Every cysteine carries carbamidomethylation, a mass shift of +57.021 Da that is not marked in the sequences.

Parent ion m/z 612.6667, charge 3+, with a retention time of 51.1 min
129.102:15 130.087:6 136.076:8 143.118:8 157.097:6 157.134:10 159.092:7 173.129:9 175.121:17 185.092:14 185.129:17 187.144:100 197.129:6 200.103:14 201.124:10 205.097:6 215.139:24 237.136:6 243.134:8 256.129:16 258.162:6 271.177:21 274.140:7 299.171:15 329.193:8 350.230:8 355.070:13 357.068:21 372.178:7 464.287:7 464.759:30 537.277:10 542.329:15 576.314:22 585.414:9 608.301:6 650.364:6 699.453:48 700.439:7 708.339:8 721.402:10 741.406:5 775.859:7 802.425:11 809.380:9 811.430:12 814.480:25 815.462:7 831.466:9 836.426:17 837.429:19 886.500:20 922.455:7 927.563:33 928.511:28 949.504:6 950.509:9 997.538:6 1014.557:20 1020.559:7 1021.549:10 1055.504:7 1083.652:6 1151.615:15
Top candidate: TIEIEVHQADDLLIAR (near certain, 99%)
Theoretical neutral mass: 1834.9789 Da | Intensity explained: 34% | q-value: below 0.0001 | From protein: DUF2889 domain-containing protein (FRAAL2795, Q0RM13) | Location: 5-20 | Taxon: Frankia alni
Peak annotations:
* 175.121 = y1
* 187.144 = a2
* 197.129 = b2-H2O
* 215.139 = b2
* 372.178 = int. EIE
* 576.314 = y10^2
* 585.414 = y5
* 700.439 = y6
* 802.425 = y14-H2O^2
* 811.430 = y14^2
* 815.462 = y7
* 886.500 = y8
* 950.509 = b8
* 997.538 = y9-NH3
* 1014.557 = y9
* 1021.549 = b9
* 1151.615 = y10

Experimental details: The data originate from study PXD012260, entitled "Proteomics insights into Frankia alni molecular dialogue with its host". The sample was sourced from Frankia alni ACN14a. Sample details: strain: ACN14a. The digestion used trypsin. Instrument | Q Exactive.